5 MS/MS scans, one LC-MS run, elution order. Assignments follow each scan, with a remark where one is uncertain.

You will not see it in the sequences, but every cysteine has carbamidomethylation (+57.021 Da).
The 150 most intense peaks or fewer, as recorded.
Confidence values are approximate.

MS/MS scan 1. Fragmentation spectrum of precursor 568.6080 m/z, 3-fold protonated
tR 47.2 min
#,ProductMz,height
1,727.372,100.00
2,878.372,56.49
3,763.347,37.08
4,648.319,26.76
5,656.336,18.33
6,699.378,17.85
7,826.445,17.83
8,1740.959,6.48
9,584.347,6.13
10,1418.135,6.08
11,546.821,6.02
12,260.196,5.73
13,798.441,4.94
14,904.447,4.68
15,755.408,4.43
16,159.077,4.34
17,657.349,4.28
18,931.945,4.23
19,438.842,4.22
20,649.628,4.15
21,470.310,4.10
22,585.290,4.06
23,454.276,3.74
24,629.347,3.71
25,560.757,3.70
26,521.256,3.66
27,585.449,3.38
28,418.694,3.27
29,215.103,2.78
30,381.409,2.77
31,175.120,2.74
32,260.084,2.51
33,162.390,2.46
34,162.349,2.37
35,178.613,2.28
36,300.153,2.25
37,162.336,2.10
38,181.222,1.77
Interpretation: DALREAAVDN[Deamidated]GSDELK
How sure: fairly confident
Other contenders: none
Precursor mass error: +0.7 ppm
Source protein: T-complex protein 1 subunit beta (LOC113048327, A0A6P6K174)
Assignments: 159.077 a2 | 215.103 internal-VD | 260.196 y2 | 300.153 b3 | 585.290 b5 | 648.319 y6 | 656.336 b6 | 699.378 a7 | 727.372 b7 | 763.347 y7 | 798.441 a8 | 826.445 b8 | 878.372 y8

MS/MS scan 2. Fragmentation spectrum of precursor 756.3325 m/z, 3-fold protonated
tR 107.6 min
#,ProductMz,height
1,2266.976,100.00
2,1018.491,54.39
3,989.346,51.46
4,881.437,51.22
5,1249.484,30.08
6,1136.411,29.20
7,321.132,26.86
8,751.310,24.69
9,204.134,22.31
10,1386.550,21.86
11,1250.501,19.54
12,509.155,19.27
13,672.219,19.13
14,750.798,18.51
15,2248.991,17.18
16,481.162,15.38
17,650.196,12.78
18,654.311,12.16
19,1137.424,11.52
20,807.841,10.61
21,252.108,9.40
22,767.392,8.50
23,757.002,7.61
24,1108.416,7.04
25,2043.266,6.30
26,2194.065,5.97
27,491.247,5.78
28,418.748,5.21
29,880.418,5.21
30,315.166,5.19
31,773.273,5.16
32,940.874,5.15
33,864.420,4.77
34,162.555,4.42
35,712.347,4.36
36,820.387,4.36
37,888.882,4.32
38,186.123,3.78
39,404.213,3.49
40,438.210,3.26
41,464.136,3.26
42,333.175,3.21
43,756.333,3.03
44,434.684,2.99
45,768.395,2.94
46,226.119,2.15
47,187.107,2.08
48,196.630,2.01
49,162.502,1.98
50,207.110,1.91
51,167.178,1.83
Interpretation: CN[Ammonia-loss]NHYTTDFIHNLYSAEGK
How sure: doubtful
Other contenders: CNN[Ammonia-loss]HYTTDFIHNLYSAEGK - doubtful
The fragments leave the site open.
Assignments, assuming the first: 186.123 y2-H2O | 187.107 y2-NH3 | 204.134 y2 | 252.108 internal-NH | 315.166 y3-H2O | 333.175 y3 | 404.213 y4 | 481.162 a4 | 491.247 y5 | 509.155 b4 | 654.311 y6 | 672.219 b5 | 750.798 b12++ | 756.333 prec+++ | 767.392 y7 | 768.395 y7 13C | 773.273 b6 | 864.420 y8-NH3 | 881.437 y8 | 888.882 b14++ | 989.346 b8 | 1018.491 y9 | 1108.416 a9 | 1136.411 b9 | 1137.424 b9 13C | 1249.484 b10 | 1386.550 b11 | 2266.976 prec

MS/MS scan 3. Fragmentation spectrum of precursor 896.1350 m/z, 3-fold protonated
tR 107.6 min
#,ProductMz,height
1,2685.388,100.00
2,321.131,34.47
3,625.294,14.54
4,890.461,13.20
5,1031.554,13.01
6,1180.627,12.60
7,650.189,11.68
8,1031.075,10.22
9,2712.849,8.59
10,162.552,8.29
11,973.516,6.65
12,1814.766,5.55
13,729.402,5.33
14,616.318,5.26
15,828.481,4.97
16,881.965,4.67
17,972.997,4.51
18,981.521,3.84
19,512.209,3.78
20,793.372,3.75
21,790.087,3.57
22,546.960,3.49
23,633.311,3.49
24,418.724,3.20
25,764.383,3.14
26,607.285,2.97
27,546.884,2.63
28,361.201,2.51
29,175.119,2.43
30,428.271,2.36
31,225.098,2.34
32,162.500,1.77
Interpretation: DATSHLVQAGGLGGLQHNTVLASWPR selected as M+1
How sure: fairly confident
Other contenders: none
Assignments: 175.119 y1 | 512.209 b5 | 607.285 b6-H2O | 616.318 y5 | 625.294 b6 | 729.402 y6 | 828.481 y7 | 881.965 y17++ | 972.997 y19-NH3++ | 981.521 y19++ | 1180.627 y10 | 2685.388 prec

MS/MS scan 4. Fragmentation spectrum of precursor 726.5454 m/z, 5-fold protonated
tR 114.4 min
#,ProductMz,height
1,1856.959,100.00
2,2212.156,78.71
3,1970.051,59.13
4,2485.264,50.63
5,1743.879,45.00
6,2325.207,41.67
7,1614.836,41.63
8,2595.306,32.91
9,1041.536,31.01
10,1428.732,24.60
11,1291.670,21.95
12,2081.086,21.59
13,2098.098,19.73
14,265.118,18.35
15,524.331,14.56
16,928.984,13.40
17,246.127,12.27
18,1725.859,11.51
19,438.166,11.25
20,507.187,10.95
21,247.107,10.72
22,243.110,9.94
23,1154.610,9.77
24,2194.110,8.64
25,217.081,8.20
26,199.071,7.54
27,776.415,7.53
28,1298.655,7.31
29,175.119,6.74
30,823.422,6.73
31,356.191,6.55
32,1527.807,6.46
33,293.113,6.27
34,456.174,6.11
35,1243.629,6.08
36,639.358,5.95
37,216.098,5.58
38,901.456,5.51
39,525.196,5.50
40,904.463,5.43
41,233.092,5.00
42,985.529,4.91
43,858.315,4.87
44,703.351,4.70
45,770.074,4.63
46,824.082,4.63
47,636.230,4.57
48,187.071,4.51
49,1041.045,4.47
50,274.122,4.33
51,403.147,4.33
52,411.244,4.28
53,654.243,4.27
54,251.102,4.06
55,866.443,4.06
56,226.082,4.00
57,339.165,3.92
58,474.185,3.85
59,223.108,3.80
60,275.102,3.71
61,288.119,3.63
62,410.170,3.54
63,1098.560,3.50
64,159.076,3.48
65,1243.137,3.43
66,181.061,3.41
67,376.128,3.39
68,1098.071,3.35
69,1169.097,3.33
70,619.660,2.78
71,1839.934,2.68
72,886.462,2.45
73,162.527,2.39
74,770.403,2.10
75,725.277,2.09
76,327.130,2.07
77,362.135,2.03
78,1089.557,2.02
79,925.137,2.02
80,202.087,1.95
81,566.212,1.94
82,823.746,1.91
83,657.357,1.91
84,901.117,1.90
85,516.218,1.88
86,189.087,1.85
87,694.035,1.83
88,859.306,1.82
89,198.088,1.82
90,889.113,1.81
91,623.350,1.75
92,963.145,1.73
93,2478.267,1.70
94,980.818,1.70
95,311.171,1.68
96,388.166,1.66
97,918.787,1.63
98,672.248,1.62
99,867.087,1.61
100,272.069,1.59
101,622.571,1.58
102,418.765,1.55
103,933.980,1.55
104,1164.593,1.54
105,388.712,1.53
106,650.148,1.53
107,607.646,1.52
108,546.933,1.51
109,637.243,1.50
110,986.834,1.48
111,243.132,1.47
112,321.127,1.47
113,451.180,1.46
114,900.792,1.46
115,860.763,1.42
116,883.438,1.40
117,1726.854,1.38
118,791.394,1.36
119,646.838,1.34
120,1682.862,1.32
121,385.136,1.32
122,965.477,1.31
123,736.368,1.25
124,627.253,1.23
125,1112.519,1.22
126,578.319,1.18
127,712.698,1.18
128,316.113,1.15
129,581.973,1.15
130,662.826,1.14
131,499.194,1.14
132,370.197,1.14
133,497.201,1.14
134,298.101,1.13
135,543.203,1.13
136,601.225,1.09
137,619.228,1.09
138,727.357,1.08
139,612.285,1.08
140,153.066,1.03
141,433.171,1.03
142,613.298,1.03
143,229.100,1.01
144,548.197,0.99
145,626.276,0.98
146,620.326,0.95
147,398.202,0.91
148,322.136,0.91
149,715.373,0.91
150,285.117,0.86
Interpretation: EYYSEADASQCINQILESVHHIHQHDIVHR
How sure: leaning
Other contenders: none
Assignments: 159.076 internal-AS | 175.119 y1 | 187.071 internal-AD | 189.087 internal-SE-CO | 198.088 internal-SQ-H2O | 199.071 internal-SE-H2O | 216.098 internal-SQ | 217.081 internal-SE | 223.108 internal-YS-CO | 233.092 internal-YS-H2O | 243.110 internal-NQ | 243.132 internal-LE | 246.127 internal-CI-CO | 251.102 internal-YS | 265.118 a2 | 274.122 internal-CI | 275.102 b2-H2O | 288.119 internal-SEA | 293.113 b2 | 298.101 internal-EAD-H2O | 316.113 internal-EAD | 356.191 internal-INQ | 376.128 internal-SQC | 388.166 internal-CIN | 388.712 y6++ | 403.147 internal-SEAD | 411.244 y3 | 438.166 b3-H2O | 451.180 internal-YSEA | 456.174 b3 | 524.331 y4 | 525.196 b4-H2O | 543.203 b4 | 619.660 y15+++ | 639.358 y5 | 654.243 b5-H2O | 657.357 y16+++ | 672.248 b5 | 776.415 y6 | 858.315 b7 | 886.462 y7-H2O | 900.792 y22+++ | 904.463 y7 | 928.984 y15++ | 985.529 y16++ | 1041.045 y17-NH3++ | 1041.536 y8 | 1098.071 y18-NH3++ | 1154.610 y9 | 1243.137 y20++ | 1243.629 y20++ 13C | 1291.670 y10 | 1298.655 y21-NH3++ | 1428.732 y11 | 1527.807 y12 | 1614.836 y13 | 1725.859 y14-H2O | 1726.854 y14-H2O 13C | 1743.879 y14 | 1839.934 y15-NH3 | 1856.959 y15 | 1970.051 y16 | 2081.086 y17-NH3 | 2098.098 y17 | 2212.156 y18 | 2325.207 y19 | 2485.264 y20 | 2595.306 y21-H2O

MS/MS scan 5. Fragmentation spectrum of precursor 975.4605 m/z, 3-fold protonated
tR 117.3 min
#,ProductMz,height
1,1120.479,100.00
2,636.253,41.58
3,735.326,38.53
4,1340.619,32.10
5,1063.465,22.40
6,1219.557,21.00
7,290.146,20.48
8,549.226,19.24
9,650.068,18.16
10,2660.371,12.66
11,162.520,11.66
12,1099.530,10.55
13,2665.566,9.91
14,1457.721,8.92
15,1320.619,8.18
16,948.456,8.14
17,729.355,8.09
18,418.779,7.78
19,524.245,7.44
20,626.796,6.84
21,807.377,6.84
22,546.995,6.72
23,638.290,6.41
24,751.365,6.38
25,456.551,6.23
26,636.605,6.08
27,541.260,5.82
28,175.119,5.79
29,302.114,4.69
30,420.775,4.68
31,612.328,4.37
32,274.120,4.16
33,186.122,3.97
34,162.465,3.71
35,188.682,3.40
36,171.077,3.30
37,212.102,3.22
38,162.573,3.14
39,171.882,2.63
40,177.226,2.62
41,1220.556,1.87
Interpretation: NVFQGHTDTVTSAVFTVGDNVVSGSDDR
How sure: fairly confident
Other contenders: none
Precursor mass error: +0.4 ppm
Cleavage: one end was not made by the enzyme
Assignments: 175.119 y1 | 186.122 a2 | 290.146 y2 | 541.260 b10-H2O++ | 549.226 y5 | 636.253 y6 | 729.355 b14++ | 735.326 y7 | 1063.465 y10 | 1099.530 b10 | 1120.479 y11 | 1219.557 y12 | 1220.556 y12 13C | 1320.619 y13 | 1340.619 b13-H2O | 1457.721 b14

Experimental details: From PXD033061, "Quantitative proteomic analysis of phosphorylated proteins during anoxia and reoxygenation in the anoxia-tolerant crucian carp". Species: Carassius carassius. The sample: material: brain; extract: phosphopeptides (TiO2 enrichment). Protease for the digest: trypsin. Measurements were performed with Q Exactive as the instrument.